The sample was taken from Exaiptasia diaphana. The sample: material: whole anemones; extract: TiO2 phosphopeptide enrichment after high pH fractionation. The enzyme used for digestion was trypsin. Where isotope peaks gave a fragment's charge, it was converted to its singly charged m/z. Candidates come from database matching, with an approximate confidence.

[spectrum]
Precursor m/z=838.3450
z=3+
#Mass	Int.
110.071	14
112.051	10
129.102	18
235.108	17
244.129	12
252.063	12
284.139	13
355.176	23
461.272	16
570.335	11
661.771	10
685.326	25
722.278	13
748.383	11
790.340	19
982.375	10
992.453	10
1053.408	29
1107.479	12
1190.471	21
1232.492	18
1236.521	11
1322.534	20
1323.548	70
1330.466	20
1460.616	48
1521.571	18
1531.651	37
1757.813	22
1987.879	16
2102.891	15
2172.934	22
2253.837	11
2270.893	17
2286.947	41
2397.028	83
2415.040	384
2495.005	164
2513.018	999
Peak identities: 461.272 y4+; 748.383 y7+; 992.453 y9+; 1107.479 y10+; 1236.521 y11+; 1323.548 y12+; 1460.616 y13+; 1531.651 y14+; 1757.813 y16+; 1987.879 y18+; 2102.891 y19+; 244.129 b2+; 982.375 b8+; 1053.408 b9+; 1190.471 b10+; 1521.571 b13+; 2253.837 b20+; 129.102 y1-H2O+; 2286.947 y21-H3PO4+; 2513.018 prec+; 110.071 immonium H
Call: KDS(ph)DDDLIAHSEDDEATDSNLK, 99%
Modifications: phosphorylation on S3 | Calculated mass: 2512.0126 Da | Explained intensity: 62% | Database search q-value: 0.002